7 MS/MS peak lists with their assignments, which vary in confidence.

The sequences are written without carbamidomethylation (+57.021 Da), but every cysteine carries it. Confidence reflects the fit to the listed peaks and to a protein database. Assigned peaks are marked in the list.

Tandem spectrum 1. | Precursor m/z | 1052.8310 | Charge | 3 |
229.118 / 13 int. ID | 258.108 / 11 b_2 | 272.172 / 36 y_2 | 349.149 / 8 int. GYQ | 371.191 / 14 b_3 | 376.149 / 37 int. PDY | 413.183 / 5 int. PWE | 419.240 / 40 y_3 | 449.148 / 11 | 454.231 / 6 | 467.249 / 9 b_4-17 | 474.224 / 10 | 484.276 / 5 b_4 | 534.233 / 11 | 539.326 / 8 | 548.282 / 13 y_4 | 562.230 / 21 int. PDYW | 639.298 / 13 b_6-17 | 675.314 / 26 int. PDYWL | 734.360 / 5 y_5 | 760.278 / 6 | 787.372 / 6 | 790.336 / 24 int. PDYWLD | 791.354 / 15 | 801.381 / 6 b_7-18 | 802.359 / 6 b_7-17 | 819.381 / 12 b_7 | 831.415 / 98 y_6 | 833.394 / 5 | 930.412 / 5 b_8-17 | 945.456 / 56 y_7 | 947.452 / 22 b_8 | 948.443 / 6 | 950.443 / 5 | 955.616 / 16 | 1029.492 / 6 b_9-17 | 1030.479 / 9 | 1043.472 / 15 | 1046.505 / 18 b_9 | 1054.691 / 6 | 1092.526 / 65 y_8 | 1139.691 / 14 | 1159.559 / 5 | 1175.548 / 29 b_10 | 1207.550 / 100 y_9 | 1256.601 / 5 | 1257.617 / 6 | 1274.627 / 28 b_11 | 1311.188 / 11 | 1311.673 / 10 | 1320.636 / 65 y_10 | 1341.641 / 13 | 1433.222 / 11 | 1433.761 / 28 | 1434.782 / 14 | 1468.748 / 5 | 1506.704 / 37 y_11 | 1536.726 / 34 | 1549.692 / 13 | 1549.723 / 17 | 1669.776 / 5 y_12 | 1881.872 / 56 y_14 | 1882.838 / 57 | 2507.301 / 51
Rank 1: QEIIDGYQVEVPDYWLDFNPWEFPR via the M+1 peak (confident)
PTMs: none | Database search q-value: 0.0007

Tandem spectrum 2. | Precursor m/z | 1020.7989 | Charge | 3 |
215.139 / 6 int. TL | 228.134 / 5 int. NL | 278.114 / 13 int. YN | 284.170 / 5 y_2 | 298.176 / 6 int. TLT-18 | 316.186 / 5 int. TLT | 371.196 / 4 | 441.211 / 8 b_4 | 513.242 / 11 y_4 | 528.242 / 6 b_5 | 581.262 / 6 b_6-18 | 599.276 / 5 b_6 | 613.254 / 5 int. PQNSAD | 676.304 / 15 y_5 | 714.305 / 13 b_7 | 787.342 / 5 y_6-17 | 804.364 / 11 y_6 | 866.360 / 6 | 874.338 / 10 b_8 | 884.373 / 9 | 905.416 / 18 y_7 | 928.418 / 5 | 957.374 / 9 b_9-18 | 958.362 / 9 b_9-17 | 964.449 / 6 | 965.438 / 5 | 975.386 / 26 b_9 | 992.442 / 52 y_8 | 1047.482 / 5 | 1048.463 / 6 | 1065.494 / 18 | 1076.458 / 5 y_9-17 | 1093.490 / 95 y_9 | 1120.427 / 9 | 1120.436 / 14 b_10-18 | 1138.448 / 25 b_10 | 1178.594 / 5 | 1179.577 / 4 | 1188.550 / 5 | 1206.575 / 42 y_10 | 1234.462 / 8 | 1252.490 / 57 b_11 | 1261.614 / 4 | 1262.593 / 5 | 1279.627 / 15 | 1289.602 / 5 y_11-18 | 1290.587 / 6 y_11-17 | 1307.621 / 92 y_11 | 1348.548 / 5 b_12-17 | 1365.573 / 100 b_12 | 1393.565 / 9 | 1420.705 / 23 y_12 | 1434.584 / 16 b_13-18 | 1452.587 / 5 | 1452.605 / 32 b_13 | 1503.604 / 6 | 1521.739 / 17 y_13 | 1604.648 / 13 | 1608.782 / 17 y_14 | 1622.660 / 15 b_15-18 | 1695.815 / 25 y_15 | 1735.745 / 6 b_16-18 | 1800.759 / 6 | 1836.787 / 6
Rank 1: TPQNSADCTYNLSSTLTLTSTQYNS(+27.99)HK (likely); alternatively PTQNSADCTYNLSSTLTLTSTQYNS(+27.99)HK (unlikely); alternatively TPQNSADCTYNLSSTLTLTSTQYNSHK(+27.99) (unlikely)

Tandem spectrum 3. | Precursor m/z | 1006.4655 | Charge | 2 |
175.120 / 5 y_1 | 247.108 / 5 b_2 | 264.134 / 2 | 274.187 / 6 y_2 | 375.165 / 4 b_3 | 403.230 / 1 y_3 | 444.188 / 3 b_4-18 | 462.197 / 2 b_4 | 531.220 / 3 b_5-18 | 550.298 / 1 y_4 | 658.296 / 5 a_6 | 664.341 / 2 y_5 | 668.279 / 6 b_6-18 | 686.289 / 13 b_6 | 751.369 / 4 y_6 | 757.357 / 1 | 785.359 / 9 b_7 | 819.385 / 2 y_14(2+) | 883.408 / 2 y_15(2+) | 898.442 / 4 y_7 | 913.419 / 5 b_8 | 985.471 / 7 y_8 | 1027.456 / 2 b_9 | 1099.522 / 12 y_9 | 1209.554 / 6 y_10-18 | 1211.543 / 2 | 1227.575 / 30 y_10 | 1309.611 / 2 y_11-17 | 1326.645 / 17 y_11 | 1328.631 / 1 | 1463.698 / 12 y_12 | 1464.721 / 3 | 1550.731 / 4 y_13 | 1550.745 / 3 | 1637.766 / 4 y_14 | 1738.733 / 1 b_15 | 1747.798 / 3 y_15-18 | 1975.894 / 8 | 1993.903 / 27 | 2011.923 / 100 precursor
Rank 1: (+27.99)-FAQSSHVQNSFSNFEVR (likely)

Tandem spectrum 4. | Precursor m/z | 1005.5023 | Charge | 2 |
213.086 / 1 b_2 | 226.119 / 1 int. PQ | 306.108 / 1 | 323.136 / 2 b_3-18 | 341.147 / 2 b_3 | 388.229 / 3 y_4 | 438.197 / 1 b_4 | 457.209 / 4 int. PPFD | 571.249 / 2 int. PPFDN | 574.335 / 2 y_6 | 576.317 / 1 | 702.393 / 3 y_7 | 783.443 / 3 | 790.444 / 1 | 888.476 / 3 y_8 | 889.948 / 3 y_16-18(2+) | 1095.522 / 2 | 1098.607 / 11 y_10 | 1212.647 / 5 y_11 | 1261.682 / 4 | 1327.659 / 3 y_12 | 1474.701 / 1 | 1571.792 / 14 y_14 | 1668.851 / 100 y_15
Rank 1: DPQPPFDNPLWQSVGGVR via the M+1 peak (confident)
PTMs: none | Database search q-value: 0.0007

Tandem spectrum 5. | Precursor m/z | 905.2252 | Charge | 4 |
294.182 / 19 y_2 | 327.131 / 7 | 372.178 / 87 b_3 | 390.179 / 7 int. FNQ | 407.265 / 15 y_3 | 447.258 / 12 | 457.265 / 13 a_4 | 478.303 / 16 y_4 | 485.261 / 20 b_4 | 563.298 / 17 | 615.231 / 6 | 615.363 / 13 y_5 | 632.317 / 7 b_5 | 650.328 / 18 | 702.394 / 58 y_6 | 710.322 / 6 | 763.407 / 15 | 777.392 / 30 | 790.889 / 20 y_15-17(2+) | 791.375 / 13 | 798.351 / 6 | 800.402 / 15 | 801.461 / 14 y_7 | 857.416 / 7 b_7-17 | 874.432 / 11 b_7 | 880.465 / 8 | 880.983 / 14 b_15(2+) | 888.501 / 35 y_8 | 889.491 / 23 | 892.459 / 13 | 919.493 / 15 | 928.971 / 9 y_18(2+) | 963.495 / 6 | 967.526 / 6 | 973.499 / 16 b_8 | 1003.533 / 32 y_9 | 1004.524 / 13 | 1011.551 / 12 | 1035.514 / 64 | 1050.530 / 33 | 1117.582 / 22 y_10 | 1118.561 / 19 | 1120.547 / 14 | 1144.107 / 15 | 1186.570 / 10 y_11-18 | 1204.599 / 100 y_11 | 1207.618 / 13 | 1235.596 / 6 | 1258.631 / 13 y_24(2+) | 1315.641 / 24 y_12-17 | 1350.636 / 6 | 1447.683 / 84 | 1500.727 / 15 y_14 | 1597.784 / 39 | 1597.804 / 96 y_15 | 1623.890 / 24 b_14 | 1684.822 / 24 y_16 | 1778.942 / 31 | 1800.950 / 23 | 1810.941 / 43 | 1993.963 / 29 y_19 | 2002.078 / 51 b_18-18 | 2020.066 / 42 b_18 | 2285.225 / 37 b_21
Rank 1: LEEIFNQVKPQVVVHTASPPAQSNDSVSHALFK via the M+1 peak (confident)
PTMs: none | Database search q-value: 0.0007

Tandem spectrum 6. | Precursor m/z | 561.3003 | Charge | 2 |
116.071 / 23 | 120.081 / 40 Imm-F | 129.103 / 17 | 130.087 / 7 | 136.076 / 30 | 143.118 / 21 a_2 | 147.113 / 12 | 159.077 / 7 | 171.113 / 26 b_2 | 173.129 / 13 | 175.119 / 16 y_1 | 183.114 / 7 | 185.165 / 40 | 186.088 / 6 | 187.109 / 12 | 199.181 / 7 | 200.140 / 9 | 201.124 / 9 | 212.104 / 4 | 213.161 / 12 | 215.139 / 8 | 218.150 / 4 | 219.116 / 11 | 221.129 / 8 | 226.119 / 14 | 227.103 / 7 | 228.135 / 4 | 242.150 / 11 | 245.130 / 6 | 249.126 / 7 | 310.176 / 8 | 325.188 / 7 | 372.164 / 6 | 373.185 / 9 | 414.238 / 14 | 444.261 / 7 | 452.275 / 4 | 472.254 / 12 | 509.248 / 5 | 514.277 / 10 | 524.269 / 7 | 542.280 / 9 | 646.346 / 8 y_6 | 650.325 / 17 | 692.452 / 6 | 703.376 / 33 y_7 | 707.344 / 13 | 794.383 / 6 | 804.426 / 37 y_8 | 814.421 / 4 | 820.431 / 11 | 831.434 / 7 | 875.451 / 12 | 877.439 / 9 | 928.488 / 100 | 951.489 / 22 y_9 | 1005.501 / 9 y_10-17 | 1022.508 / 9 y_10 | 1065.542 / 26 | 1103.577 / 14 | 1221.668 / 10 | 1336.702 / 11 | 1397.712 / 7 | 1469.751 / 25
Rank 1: VAFTGS(+27.99)TVVGR (possible); alternatively VAFTGST(+27.99)VVGR (unlikely)

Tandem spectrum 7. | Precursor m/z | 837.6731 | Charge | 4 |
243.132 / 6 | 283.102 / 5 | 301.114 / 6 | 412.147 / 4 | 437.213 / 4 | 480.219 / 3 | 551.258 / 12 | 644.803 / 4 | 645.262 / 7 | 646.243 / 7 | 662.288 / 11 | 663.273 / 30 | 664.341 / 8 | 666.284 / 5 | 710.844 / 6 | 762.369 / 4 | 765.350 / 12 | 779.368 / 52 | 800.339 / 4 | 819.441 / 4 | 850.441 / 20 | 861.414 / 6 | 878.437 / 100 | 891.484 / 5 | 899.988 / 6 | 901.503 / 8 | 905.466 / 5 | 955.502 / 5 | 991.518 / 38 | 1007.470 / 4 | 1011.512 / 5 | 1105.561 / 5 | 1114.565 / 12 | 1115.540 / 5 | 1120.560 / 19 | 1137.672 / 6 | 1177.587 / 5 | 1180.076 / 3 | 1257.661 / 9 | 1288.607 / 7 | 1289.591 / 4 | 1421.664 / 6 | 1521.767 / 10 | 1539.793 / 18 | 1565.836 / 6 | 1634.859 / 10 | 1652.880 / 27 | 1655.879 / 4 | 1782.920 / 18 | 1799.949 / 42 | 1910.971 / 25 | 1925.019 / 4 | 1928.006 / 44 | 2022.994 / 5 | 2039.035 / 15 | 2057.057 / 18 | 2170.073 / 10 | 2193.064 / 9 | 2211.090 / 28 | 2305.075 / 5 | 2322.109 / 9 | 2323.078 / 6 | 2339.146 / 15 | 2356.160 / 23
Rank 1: unidentified

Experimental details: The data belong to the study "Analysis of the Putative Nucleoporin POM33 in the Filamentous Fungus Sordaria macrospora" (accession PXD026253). The biological material was derived from Sordaria macrospora. The study asks which proteins interact with the putative nucleoporin POM33 in Sordaria macrospora, and whether it anchors the STRIPAK complex. TagRFP-T pulldowns from a POM33-TagRFP-T complemented deletion strain were compared with a free TagRFP-T control strain, with three biological replicates in two independent experiments, followed by label-free quantification. The digestion used trypsin. Acquisition instrument: Q Exactive HF. Multiply charged fragments may be listed at their singly charged m/z, since the data were charge-deconvoluted.